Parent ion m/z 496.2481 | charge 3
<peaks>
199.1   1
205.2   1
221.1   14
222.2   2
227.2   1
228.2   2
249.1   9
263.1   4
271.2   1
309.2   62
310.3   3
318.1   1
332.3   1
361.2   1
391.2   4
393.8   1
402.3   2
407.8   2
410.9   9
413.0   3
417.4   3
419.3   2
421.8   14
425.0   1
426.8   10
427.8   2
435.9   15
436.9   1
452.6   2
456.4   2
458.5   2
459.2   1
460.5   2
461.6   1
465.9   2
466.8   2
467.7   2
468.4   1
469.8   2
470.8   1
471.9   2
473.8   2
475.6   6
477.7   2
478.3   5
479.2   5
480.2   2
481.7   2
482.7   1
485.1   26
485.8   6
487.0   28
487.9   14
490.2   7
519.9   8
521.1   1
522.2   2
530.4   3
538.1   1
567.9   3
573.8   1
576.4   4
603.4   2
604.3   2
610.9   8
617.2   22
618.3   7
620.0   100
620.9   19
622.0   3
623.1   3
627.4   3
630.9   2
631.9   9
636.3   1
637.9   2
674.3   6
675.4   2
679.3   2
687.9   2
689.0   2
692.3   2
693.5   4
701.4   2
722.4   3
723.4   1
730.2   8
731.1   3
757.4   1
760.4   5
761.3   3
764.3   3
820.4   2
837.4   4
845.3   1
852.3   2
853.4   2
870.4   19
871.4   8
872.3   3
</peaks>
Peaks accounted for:
391.2	y3 +SER
617.2	y5 +PE
309.2	y5^2
730.2	y6 +I
576.4	y11^2
620.0	y12^2 +S
693.5	y13^2 +F
249.1	b2 +TF
870.4	b9
435.9	b9^2
610.9	y12-18^2
852.3	b9-18
426.8	b9-18^2
221.1	a2
618.3	y5 M+1
731.1	y6 M+1
871.4	b9 M+1
Proposed sequence: TFSLGHGGIPESER
Confidence: 0.99
Mods: none
Molecular formula: C64H99N19O22
Theoretical neutral mass: 1485.7212 Da
Matched intensity: 50%
Bond coverage: 6 of 13
Taxon: Ceratopteris richardii
Measured neutral mass: 1485.722 Da

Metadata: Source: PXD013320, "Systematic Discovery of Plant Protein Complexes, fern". Origin (species): Ceratopteris richardii. Conditions of this sample: run type: fraction series; material: frond extract; extract: native extract, size exclusion chromatography. Proteolytic enzyme: trypsin. Spectra from Orbitrap Fusion. Fragment tolerance: 0.5 m/z.